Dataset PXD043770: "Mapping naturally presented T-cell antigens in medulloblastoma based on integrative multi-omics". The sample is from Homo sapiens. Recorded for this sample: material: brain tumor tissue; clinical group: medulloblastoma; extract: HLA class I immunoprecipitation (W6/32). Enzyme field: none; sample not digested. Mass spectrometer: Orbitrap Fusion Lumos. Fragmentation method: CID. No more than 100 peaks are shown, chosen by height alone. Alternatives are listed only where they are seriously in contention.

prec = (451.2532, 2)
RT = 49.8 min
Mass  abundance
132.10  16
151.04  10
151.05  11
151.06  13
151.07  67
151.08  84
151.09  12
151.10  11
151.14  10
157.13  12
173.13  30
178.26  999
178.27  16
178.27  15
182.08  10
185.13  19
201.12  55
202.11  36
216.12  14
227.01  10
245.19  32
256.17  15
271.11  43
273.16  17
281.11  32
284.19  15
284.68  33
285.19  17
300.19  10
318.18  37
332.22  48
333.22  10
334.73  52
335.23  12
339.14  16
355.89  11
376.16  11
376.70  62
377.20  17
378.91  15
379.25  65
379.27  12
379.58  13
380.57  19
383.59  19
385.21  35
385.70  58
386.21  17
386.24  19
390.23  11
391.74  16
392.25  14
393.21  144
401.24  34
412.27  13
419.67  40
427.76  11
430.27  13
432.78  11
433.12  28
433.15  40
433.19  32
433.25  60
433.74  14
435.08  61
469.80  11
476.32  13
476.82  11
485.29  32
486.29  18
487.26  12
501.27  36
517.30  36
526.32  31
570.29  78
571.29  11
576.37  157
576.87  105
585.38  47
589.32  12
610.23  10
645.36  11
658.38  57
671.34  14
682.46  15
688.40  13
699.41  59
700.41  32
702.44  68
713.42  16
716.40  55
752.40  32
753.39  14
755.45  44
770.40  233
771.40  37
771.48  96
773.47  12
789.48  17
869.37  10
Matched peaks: 132.10 y1 +L, 332.22 y3 +TV, 517.30 y5 +GQ, 185.13 b2 +AL, 256.17 b3 +A, 385.21 b4 +E, 570.29 b6 +GQ, 671.34 b7 +T, 770.40 b8 +V, 752.40 b8-H2O, 157.13 a2, 333.22 y3 M+1, 386.21 b4 M+1, 571.29 b6 M+1
Best hit: ALAEGQTVL
Confidence: good
Modifications: none
Theoretical neutral mass: 900.4916 Da
Mass error: +0.2 ppm
Cleavages seen: 6 of 8
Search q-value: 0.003
Source protein: E3 ubiquitin-protein ligase RNF19B (RNF19B, Q6ZMZ0)
Position in protein: 715-723
Residues the ladder does not order: A1-L2, G5-Q6